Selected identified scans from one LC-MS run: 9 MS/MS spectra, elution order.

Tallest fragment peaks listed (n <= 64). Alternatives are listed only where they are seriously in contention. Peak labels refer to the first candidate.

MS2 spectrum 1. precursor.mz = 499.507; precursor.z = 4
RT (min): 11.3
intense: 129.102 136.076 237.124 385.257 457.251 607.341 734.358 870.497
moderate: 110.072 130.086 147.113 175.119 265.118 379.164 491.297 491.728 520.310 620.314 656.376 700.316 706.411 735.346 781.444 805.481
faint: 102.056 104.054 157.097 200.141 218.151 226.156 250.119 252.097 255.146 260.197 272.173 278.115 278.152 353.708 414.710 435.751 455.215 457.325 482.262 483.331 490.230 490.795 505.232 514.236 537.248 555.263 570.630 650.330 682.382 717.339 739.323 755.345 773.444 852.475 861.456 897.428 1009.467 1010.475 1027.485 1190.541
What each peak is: 147.11 (y(1) +K), 520.31 (y(5)), 607.34 (y(6) +S), 706.41 (y(7) +V), 353.71 (y(7) 2+), 805.48 (y(8) +V), 570.63 (y(16) 3+), 157.10 (b(2) +VG), 1027.49 (b(10)), 514.24 (b(10) 2+), 1190.54 (b(11) +Y), 130.09 (y(1)-NH3), 734.36 (y(14)-NH3 2+), 1009.47 (b(10)-H2O), 505.23 (b(10)-H2O 2+), 129.10 (a(2)), 102.06 (Imm-E), 136.08 (Imm-Y), 1010.48 (b(10)-H2O iso1)
Possible peptides:
1. VGEPKNEDGTYVVSGSTKK - probable, 90%
Likely also present: TYNYPQGR, charge 2, m/z 499.74; its peaks: 175.12 (y(1)), 265.12 (b(2)), 379.16 (b(3)), 457.25 (y(4)), 620.31 (y(5)), 897.43 (y(7))

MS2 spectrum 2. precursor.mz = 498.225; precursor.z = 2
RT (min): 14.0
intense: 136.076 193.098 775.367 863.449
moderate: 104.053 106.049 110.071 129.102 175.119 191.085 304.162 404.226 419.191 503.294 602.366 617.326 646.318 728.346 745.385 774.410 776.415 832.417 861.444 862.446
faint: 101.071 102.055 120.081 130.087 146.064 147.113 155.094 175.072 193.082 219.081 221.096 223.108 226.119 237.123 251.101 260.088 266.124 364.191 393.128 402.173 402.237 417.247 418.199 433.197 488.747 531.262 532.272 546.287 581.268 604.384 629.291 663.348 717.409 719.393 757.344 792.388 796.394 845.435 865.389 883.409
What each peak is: 175.12 (y(1) +R), 304.16 (y(2) +E), 419.19 (y(3) +D), 532.27 (y(4) +I), 646.32 (y(5) +N), 775.37 (y(6) +E), 221.10 (b(2) +GY), 629.29 (y(5)-NH3), 757.34 (y(6)-H2O), 193.10 (a(2)), 102.06 (Imm-E), 136.08 (Imm-Y)
Possible peptides:
1. GYENIDER - confident, 99%
Likely also present: MSGDVVSAAR, charge 2, m/z 496.75; its peaks: 219.08 (b(2)), 404.23 (y(4)), 503.29 (y(5)), 602.37 (y(6)), 774.41 (y(8)), 861.44 (y(9))

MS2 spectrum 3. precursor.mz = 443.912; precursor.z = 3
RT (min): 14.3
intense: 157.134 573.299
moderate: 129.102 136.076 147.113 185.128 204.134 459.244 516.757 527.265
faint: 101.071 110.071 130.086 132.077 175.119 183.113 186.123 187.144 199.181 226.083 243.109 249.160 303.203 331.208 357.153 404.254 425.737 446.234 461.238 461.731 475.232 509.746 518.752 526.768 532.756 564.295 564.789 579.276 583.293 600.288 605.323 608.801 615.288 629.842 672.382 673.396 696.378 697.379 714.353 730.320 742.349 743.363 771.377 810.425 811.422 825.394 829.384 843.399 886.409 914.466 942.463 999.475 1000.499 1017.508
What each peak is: 147.11 (y(1) +K), 204.13 (y(2) +G), 303.20 (y(3) +V), 404.25 (y(4) +T), 459.24 (y(8) 2+), 516.76 (y(9) 2+ +D), 573.30 (y(10) 2+ +L), 629.84 (y(11) 2+ +L), 185.13 (b(2) +AL), 129.10 (y(1)-H2O), 130.09 (y(1)-NH3), 186.12 (y(2)-H2O), 564.30 (y(10)-H2O 2+), 564.79 (y(10)-NH3 2+), 157.13 (a(2))
Possible peptides:
1. ALLDNRNETVGK - confident, 99%

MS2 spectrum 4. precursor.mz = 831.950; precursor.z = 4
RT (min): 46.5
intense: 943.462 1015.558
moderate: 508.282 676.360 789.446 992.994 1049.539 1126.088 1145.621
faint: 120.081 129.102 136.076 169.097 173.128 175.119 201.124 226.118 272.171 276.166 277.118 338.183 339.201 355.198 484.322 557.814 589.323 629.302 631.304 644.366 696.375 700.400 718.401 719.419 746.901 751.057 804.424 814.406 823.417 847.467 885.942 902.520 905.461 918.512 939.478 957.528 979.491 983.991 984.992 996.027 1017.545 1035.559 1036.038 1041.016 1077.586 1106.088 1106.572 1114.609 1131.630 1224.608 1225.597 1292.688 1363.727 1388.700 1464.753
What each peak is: 175.12 (y(1) +R), 272.17 (y(2) +P), 484.32 (y(4) +VL), 700.40 (y(6) +SE), 847.47 (y(7) +F), 918.51 (y(8) +A), 1015.56 (y(9) +P), 508.28 (y(9) 2+), 1114.61 (y(10) +V), 557.81 (y(10) 2+), 1145.62 (y(21) 2+), 823.42 (b(7)), 1035.56 (b(9) +IV), 696.38 (b(13) 2+), 746.90 (b(14) 2+ +T), 885.94 (b(16) 2+ +YD), 943.46 (b(17) 2+ +D), 629.30 (b(17) 3+), 992.99 (b(18) 2+ +V), 1049.54 (b(19) 2+ +L), 1106.09 (b(20) 2+ +L), 1363.73 (y(25)-H2O 2+), 983.99 (b(18)-H2O 2+), 1041.02 (b(19)-NH3 2+), 169.10 (int PA), 631.30 (int PAFSEV), 120.08 (Imm-F), 136.08 (Imm-Y)
Possible peptides:
1. MQAHLNKIVGEGLTYDDVLLVPAFSEVLPR - confident, 99%

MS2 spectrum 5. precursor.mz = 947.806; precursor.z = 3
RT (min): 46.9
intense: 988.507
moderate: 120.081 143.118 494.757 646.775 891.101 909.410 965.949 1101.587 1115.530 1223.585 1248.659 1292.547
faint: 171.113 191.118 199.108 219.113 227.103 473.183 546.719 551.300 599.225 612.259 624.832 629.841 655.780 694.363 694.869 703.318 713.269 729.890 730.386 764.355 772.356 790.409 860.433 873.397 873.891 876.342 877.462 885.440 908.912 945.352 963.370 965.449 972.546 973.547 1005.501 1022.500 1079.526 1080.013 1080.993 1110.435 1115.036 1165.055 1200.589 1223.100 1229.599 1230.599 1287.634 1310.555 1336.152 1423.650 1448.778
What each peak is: 790.41 (y(6)), 988.51 (y(8) +PT), 494.76 (y(8) 2+), 1101.59 (y(9) +L), 551.30 (y(9) 2+), 1248.66 (y(10) +F), 624.83 (y(10) 2+), 1448.78 (y(12) +SI), 1223.10 (y(21) 2+), 1287.63 (y(22) 2+ +E), 1336.15 (y(23) 2+ +P), 891.10 (y(23) 3+), 171.11 (b(2) +AV), 143.12 (a(2)), 199.11 (int PT), 227.10 (int PE), 120.08 (Imm-F)
Possible peptides:
1. AVPEGGEENYSFLSIFLPTEEQTRK - probable, 90%

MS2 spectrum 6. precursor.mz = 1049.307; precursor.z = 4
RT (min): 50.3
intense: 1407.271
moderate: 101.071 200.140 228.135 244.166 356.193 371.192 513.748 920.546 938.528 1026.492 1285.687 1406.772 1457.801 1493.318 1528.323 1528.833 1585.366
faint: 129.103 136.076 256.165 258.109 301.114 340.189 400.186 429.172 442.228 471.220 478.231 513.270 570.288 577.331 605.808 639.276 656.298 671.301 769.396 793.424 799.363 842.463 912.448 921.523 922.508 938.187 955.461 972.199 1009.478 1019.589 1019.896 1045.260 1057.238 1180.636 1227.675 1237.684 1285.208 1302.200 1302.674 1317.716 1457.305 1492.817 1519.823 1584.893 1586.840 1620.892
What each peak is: 244.17 (y(2) +PK), 577.33 (y(5) +GYI), 920.55 (y(8) +PFV), 793.42 (y(13) 2+), 1180.64 (y(19) 2+), 1406.77 (y(23) 2+), 938.19 (y(23) 3+), 1457.31 (y(24) 2+ +T), 1492.82 (y(25) 2+ +A), 1528.32 (y(26) 2+ +A), 1584.89 (y(27) 2+ +I), 228.14 (b(2) +NL), 356.19 (b(3) +Q), 471.22 (b(4) +D), 656.30 (b(6) +GQ), 769.40 (b(7) +I), 955.46 (b(9) +DA), 1026.49 (b(10) +A), 1317.72 (b(35) 3+), 129.10 (y(1)-H2O), 1519.82 (y(26)-NH3 2+), 639.28 (b(6)-NH3), 1009.48 (b(10)-NH3), 200.14 (a(2)), 256.17 (int AAI), 258.11 (int DAA), 301.11 (int QDG), 340.19 (int PLE), 371.19 (int IDAA), 429.17 (int QDGQ), 101.07 (Imm-Q), 136.08 (Imm-Y), 938.53 (y(23) 3+ iso1), 1407.27 (y(23) 2+ iso1), 1457.80 (y(24) 2+ iso1), 1493.32 (y(25) 2+ iso1), 1528.83 (y(26) 2+ iso1)
Possible peptides:
1. NLQDGQIDAAIAATPLEIEFIKEKPLYYEPFVGYIPK - probable, 90%

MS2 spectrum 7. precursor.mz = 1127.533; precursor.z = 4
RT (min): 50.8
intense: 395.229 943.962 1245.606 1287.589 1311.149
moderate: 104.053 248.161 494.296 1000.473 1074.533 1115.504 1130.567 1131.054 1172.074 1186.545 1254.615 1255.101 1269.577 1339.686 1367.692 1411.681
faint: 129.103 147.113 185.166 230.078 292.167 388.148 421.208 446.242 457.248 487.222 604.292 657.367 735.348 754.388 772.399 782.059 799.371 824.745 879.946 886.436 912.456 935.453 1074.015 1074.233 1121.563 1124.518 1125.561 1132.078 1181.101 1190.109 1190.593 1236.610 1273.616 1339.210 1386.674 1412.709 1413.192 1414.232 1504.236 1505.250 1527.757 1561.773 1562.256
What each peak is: 147.11 (y(1) +K), 248.16 (y(2) +T), 395.23 (y(3) +F), 494.30 (y(4) +V), 657.37 (y(5) +Y), 772.40 (y(6) +D), 886.44 (y(7) +N), 1000.47 (y(8) +N), 1115.50 (y(9) +D), 1186.55 (y(10) +A), 1287.59 (y(11) +T), 1386.67 (y(12) +V), 1124.52 (y(20) 2+), 292.17 (b(2) +YK), 421.21 (b(3) +E), 799.37 (b(7)), 912.46 (b(8) +L), 879.95 (b(15) 2+), 943.96 (b(16) 2+ +Q), 1074.02 (b(18) 2+ +PY), 1130.57 (b(19) 2+ +L), 1181.10 (b(20) 2+ +T), 1245.61 (b(21) 2+ +E), 1311.15 (b(22) 2+ +M), 1367.69 (b(23) 2+ +I), 1504.24 (b(26) 2+ +SAD), 129.10 (y(1)-H2O), 754.39 (y(6)-H2O), 1269.58 (y(11)-H2O), 935.45 (b(16)-NH3 2+), 1121.56 (b(19)-H2O 2+), 1172.07 (b(20)-H2O 2+), 1236.61 (b(21)-H2O 2+), 230.08 (int DN), 388.15 (int SADN), 104.05 (Imm-M)
Possible peptides:
1. YKEGSYALSFFNTHLQPYLTEMISADNVTADNNDYVFTK - confident, 99%

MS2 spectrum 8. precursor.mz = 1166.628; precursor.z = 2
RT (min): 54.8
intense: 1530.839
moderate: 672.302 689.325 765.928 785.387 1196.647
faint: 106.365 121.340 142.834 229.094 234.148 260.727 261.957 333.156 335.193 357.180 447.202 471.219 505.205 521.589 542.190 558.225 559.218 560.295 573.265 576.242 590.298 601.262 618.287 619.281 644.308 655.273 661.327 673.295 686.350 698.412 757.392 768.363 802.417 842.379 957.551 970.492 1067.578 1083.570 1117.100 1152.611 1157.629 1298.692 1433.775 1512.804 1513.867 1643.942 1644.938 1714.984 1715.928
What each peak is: 234.15 (y(2) +SK), 335.19 (y(3) +T), 1433.78 (y(12)), 1530.84 (y(13) +P), 765.93 (y(13) 2+), 1643.94 (y(14) +L), 1714.98 (y(15) +A), 357.18 (b(3) +IEN), 471.22 (b(4) +N), 618.29 (b(5) +F), 689.33 (b(6) +A), 802.42 (b(7) +L), 1512.80 (y(13)-H2O), 601.26 (b(5)-NH3), 672.30 (b(6)-NH3), 785.39 (b(7)-NH3), 590.30 (a(5)), 1157.63 (parent-H2O 2+), 229.09 (int NN), 333.16 (int NFA), 447.20 (int NNFA), 505.21 (int ENNF), 1644.94 (y(14) iso1)
Possible peptides:
1. IENNFALPPIEEFEKLITSK - probable, 90%

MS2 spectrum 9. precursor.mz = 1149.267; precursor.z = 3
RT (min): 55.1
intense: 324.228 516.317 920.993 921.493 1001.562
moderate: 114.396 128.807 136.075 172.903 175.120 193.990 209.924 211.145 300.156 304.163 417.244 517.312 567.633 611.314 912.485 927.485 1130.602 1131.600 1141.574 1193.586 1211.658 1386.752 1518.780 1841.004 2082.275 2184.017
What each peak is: 175.12 (y(1) +R), 304.16 (y(2) +E), 417.24 (y(3) +L), 516.32 (y(4) +V), 1001.56 (y(9)), 1130.60 (y(10) +E), 1841.00 (y(16)), 920.99 (y(16) 2+), 300.16 (b(3) +EAV), 927.49 (b(9)), 912.49 (y(16)-NH3 2+), 611.31 (b(6)-NH3), 211.15 (int PL), 324.23 (int PLL), 136.08 (Imm-Y), 921.49 (y(16) 2+ iso1), 1131.60 (y(10) iso1)
Possible peptides:
1. EAVIQSIDASTIYDVPLLMQQEGLDTVVLER - probable, 90%

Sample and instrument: Species in the dataset: Cellulophaga lytica and Pseudosulfitobacter pseudonitzschiae. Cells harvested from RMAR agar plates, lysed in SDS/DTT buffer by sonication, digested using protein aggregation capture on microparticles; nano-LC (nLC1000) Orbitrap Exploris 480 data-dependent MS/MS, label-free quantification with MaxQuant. The sample: material: cells from agar colonies; medium: RMAR agar (1.2% agar). Protein digestion was performed with trypsin. Fragmentation: HCD; instrument: Orbitrap Exploris 480.